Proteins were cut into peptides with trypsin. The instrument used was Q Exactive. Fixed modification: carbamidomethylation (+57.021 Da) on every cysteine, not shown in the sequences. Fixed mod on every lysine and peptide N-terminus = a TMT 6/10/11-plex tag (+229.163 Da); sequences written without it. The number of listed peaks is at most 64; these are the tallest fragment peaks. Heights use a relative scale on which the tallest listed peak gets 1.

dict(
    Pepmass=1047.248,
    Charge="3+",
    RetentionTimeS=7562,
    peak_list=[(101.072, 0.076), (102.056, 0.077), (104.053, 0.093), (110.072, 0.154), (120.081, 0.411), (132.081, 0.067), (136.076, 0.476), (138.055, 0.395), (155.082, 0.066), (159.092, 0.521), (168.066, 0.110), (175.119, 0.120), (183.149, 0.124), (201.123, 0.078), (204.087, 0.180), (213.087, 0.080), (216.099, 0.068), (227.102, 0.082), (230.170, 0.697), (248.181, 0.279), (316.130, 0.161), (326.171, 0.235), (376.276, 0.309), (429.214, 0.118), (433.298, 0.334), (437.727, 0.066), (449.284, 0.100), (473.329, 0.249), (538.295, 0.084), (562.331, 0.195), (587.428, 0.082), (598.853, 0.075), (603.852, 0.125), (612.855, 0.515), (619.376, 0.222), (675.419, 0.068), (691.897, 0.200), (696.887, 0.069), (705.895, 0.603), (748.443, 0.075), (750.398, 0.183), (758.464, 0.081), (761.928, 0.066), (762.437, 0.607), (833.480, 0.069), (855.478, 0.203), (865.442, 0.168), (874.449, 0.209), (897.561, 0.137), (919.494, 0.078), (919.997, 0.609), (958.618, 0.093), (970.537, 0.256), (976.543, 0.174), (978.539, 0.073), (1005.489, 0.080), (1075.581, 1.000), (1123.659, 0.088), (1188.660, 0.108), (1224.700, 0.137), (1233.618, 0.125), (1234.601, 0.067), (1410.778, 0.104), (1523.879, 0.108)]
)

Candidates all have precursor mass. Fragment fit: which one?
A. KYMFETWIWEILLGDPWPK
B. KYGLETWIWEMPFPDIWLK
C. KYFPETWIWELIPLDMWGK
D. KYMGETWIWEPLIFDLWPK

The answer is KYFPETWIWELIPLDMWGK, option C.

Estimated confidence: 0.99
Peak labels:
1075.58,y7
230.17,whole tag
920.00,b10++
762.44,b8++
705.90,b7++
159.09,imm(W)
612.86,b6++
136.08,imm(Y)
120.08,imm(F)
433.30,y2
376.28,y1
326.17,internal PLD
619.38,y3
855.48,b9++
562.33,b5++
976.54,b11++
865.44,y5
316.13,internal WE
1224.70,b6
897.56,b3
603.85,b6-H2O++
429.21,internal IWE
1523.88,b8
1188.66,y8
1410.78,b7
449.28,b3++
104.05,imm(M)
1123.66,b5
538.30,y7++
227.10,internal PE
587.43,b1
102.06,imm(E)
696.89,b7-H2O++